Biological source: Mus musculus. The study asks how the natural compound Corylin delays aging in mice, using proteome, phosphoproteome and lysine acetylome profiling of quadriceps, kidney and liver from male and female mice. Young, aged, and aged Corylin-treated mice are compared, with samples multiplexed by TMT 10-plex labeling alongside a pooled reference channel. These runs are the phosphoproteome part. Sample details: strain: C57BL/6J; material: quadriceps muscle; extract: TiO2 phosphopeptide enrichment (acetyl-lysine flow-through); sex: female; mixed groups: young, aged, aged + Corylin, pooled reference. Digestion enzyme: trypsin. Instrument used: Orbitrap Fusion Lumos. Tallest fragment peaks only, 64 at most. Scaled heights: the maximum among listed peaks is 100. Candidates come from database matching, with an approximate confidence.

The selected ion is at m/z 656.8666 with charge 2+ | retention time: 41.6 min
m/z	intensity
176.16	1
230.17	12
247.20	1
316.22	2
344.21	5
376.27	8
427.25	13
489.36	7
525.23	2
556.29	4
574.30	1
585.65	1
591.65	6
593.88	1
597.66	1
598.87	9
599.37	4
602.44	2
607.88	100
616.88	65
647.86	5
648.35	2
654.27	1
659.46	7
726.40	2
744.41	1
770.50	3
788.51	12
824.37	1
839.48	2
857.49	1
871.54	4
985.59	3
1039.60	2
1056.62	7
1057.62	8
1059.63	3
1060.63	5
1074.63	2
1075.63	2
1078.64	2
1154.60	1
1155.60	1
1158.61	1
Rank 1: [TMT6plex]-T[Phospho]NEGILK[TMT6plex] [moderate, 80%]; or [TMT6plex]-NT[Phospho]EGILK[TMT6plex] [very weak, 20%]
The order of two neighbouring residues is in doubt.
Fragment matches, taking the likeliest candidate:
176.16	1	?
230.17	12	tag ion
247.20	1	?
316.22	2	?
344.21	5	?
376.27	8	y1
427.25	13	b2-H3PO4
489.36	7	y2
525.23	2	b2
556.29	4	b3-H3PO4
574.30	1	?
585.65	1	?
591.65	6	?
593.88	1	?
597.66	1	?
598.87	9	?
599.37	4	?
602.44	2	y3
607.88	100	precursor-H3PO4++
616.88	65	?
647.86	5	precursor-H2O++
648.35	2	precursor-NH3++
654.27	1	b3
659.46	7	y4
726.40	2	b5-H3PO4
744.41	1	?
770.50	3	y5-H2O
788.51	12	y5
824.37	1	b5
839.48	2	b6-H3PO4
857.49	1	?
871.54	4	?
985.59	3	?
1039.60	2	?
1056.62	7	?
1057.62	8	?
1059.63	3	?
1060.63	5	?
1074.63	2	?
1075.63	2	?
1078.64	2	?
1154.60	1	?
1155.60	1	?
1158.61	1	?